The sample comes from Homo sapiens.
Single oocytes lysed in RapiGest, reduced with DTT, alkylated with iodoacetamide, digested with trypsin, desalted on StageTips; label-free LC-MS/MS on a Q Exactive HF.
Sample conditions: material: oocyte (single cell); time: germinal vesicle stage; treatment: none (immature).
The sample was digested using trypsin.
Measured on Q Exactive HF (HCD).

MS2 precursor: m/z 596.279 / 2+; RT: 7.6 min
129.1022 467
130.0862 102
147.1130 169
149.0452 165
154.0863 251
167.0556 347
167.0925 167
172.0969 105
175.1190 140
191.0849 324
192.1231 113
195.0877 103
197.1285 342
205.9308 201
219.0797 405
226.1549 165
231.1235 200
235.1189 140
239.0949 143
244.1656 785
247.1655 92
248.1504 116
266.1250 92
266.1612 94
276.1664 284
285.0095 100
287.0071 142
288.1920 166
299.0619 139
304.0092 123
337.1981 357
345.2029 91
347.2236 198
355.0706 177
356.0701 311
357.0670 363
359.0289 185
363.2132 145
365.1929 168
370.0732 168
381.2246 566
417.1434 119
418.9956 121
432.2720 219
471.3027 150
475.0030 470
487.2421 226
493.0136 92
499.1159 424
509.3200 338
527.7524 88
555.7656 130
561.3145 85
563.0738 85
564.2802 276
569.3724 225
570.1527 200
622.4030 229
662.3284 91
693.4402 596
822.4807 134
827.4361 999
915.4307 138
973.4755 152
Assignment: M[Oxidation]AC[Trioxidation]EALKHPK - fairly high, 90%
Modifications: oxidation on M1 and trioxidation on C3
Molecular formula: C48H82N14O17S2
Calculated monoisotopic mass: 1190.5424 Da
Explained intensity: 42%
Backbone bonds with an ion: 8 of 9
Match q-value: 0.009
Protein: NACHT, LRR and PYD domains-containing protein 5 (NLRP5, P59047)
Location: 856-865
What each peak is: y1-H2O 129.1022, y1-NH3 130.0862, y1 147.1130, a2 191.0849, b2 219.0797, y2-H2O 226.1549, y2 244.1656, y6²⁺ 347.2236, y3-H2O 363.2132, b3 370.0732, y3 381.2246, y8²⁺ 487.2421, b4 499.1159, y4 509.3200, precursor-CH4SO²⁺ 564.2802, b5 570.1527, y5 622.4030, y6 693.4402, y7 822.4807, y8 973.4755